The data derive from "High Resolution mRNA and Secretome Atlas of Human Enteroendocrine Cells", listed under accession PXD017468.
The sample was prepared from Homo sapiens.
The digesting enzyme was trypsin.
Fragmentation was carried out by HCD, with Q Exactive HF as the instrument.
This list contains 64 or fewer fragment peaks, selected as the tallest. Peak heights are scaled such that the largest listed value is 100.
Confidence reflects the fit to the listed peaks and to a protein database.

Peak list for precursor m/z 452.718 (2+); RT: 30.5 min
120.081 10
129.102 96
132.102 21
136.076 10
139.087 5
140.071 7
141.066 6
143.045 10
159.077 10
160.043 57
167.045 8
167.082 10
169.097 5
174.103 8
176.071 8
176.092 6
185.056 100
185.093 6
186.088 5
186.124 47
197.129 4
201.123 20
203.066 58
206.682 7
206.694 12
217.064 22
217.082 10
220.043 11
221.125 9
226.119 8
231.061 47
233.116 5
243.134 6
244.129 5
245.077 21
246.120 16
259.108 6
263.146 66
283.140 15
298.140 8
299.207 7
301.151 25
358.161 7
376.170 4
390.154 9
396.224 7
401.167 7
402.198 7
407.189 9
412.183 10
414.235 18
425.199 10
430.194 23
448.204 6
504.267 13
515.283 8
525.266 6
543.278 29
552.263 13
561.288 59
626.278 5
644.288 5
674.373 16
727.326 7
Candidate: DDLGKDEL (confidence 0.99)
Matched intensity: 32%; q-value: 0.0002; Protein's organism: Homo sapiens; Cleavage: one end was not made by the enzyme; Order not fixed by the main ion series: none
Annotation: {"y1": 132.102, "a2": 203.066, "b2": 231.061, "y2-H2O": 243.134, "internal LGK": 299.207, "internal GKD": 301.151, "y3-H2O": 358.161, "y3": 376.170, "b4": 401.167, "internal DLGK": 414.235, "internal GKDE": 430.194, "y4": 504.267, "y5-H2O": 543.278, "y5": 561.288, "b6-H2O": 626.278, "b6": 644.288, "y6": 674.373}